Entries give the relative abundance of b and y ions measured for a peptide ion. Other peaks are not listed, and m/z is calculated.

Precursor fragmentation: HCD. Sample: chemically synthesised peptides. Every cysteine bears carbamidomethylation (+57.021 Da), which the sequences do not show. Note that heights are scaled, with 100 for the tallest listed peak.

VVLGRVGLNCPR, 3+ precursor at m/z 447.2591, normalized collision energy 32
175.119 1 y1
199.144 6 b2
272.172 2 y2
312.228 1 b3
408.213 1 y7^2+
432.202 1 y3
486.264 1 y8^2+
514.775 12 y9^2+
525.351 1 b5
546.245 2 y4
571.317 100 y10^2+
620.851 25 y11^2+
659.329 1 y5
681.441 1 b7
716.351 4 y6
794.525 1 b8
815.419 4 y7

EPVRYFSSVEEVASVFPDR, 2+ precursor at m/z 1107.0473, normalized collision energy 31
175.119 38 y1
387.199 10 y3
482.272 5 b4
534.267 9 y4
662.314 5 b11^2+
890.473 10 y8
944.465 6 y16^2+
994.000 5 y17^2+
1019.516 5 y9
1042.526 100 y18^2+
1148.558 4 y10
1194.579 8 b10
1247.627 5 y11
1323.622 6 b11
1421.691 8 y13
1422.690 4 b12
1493.727 5 b13
1568.759 5 y14
1580.759 4 b14
1731.822 6 y15
1826.896 4 b16

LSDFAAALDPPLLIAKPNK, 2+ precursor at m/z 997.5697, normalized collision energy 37
147.113 4 y1
201.123 8 b2
261.156 9 y2
316.150 25 b3
358.208 50 y3
463.219 5 b4
486.303 20 y4
497.326 2 y9^2+
534.256 7 b5
545.853 9 y10^2+
557.341 19 y5
605.293 11 b6
670.425 9 y6
676.330 8 b7
783.509 5 y7
896.593 2 y8
993.646 7 y9
1090.698 100 y10
1205.725 9 y11
1211.631 2 b12
1318.809 5 y12
1389.846 5 y13
1460.884 3 y14

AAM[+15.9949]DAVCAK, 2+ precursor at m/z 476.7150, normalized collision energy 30
143.081 33 b2
147.113 37 y1
218.150 15 y2
290.117 10 b3
378.181 58 y3
405.144 9 b4
405.678 36 y7^2+
441.196 18 y8^2+
548.286 45 y5
663.313 100 y6
810.348 46 y7

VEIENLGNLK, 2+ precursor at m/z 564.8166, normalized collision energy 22
147.113 29 y1
229.118 100 b2
260.197 10 y2
342.202 15 b3
374.240 4 y3
431.261 25 y4
450.761 35 y8^2+
515.282 7 y9^2+
544.345 8 y5
585.288 5 b5
658.388 24 y6
698.372 10 b6
787.431 43 y7
900.515 78 y8
982.520 11 b9
1029.557 11 y9

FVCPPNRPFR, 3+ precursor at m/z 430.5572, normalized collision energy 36
175.119 98 y1
247.144 9 b2
393.722 39 y6^2+
419.240 22 y3
442.248 65 y7^2+
522.264 100 y8^2+
571.798 9 y9^2+
786.437 13 y6

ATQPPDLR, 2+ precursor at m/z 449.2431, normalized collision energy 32
173.092 5 b2
175.119 8 y1
250.645 6 y4^2+
288.203 69 y2
299.171 16 y5^2+
301.151 1 b3
403.230 9 y3
500.283 23 y4
597.336 100 y5
725.394 10 y6

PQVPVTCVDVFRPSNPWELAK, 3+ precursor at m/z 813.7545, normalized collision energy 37
147.113 10 y1
218.150 11 y2
226.119 100 b2
325.187 17 b3
331.234 7 y3
422.240 1 b4
460.277 4 y4
521.308 1 b5
646.356 1 y5
743.409 5 y6
779.904 1 y13^2+
829.438 1 y14^2+
848.927 1 b15^2+
857.452 1 y7
909.454 1 y15^2+
959.978 4 y16^2+
1009.512 1 y17^2+
1041.536 2 y9
1058.038 7 y18^2+
1107.572 1 y19^2+
1197.637 1 y10
1344.706 3 y11
1443.774 3 y12
1558.801 4 y13
1657.870 2 y14
1918.948 1 y16

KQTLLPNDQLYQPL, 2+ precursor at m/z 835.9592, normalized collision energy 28
132.102 4 y1
229.155 100 y2
257.161 1 b2
357.213 5 y3
358.208 2 b3
471.293 6 b4
519.783 4 b9^2+
520.277 1 y4
576.325 4 b10^2+
584.377 30 b5
657.856 2 b11^2+
721.886 3 b12^2+
770.412 1 b13^2+
795.472 2 b7
910.499 3 b8
1038.558 5 b9
1087.542 7 y9
1151.642 11 b10
1200.626 1 y10
1314.705 8 b11
1442.764 17 b12

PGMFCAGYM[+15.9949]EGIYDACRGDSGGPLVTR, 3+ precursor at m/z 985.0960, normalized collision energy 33
155.081 88 b2
175.119 37 y1
286.122 81 b3
433.190 16 b4
664.258 13 b6
673.336 100 y13^2+
730.849 15 y14^2+
786.447 61 y8
812.381 25 y15^2+
897.434 64 y17^2+
961.955 26 y18^2+
1145.515 53 y21^2+
1181.034 35 y22^2+
1261.049 34 y23^2+